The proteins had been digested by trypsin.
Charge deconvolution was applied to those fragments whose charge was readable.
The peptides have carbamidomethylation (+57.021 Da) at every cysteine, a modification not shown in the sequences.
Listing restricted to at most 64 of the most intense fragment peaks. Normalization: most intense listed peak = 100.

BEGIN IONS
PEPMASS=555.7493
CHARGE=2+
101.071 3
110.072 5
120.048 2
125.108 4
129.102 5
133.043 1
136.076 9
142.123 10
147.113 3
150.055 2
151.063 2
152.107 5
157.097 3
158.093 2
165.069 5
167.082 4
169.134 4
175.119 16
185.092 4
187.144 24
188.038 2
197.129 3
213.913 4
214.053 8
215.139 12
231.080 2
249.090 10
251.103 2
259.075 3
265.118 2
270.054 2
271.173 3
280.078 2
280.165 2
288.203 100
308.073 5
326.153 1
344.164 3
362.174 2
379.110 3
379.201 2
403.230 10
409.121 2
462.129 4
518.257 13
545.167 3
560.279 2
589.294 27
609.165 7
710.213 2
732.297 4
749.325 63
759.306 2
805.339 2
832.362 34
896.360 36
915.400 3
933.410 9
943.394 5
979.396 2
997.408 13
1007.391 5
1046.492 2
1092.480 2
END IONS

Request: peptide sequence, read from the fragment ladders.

From precursor m/z 555.7493 and charge 2+, the neutral mass comes to 1109.484 Da.

For the y series, read from the C-terminus and start from water plus a proton (19.018):
y1 175.119: +156.101 = R
y2 288.203: +113.084 = L/I
y3 403.230: +115.027 = D
y4 518.257: +115.027 = D
y5 589.294: +71.037 = A
y6 749.325: +160.031 = C(+57.02)
y7 896.360: +147.035 = M(+15.99)
y8 997.408: +101.048 = T
Delta (MH+ - last y): 113.08 = L/I

Starting from a proton (1.007), the b series reads from the N-terminus:
b2 215.139: +214.132 = a gap consistent with L/I + T
b3 362.174: +147.035 = M(+15.99)

With a calculated mass of 1109.485 Da, LTM[Oxidation]CADDIR is the matched peptide. Caveat: nothing in these steps tells L from I.

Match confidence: secure
Matched peaks: 175.119 y1+, 288.203 y2+, 403.230 y3+, 518.257 y4+, 589.294 y5+, 749.325 y6+, 896.360 y7+, 997.408 y8+, 215.139 b2+, 362.174 b3+, 158.093 y1-NH3+, 271.173 y2-NH3+, 732.297 y6-NH3+, 832.362 y7-CH4SO+, 933.410 y8-CH4SO+, 979.396 y8-H2O+, 197.129 b2-H2O+, 344.164 b3-H2O+, 187.144 a2+, 231.080 internal-TM[Oxidation]-H2O, 249.090 internal-TM[Oxidation], 280.078 internal-M[Oxidation]C-CO, 308.073 internal-M[Oxidation]C, 379.110 internal-M[Oxidation]CA, 409.121 internal-TM[Oxidation]C, 462.129 internal-CADD, 133.043 immonium C(cam)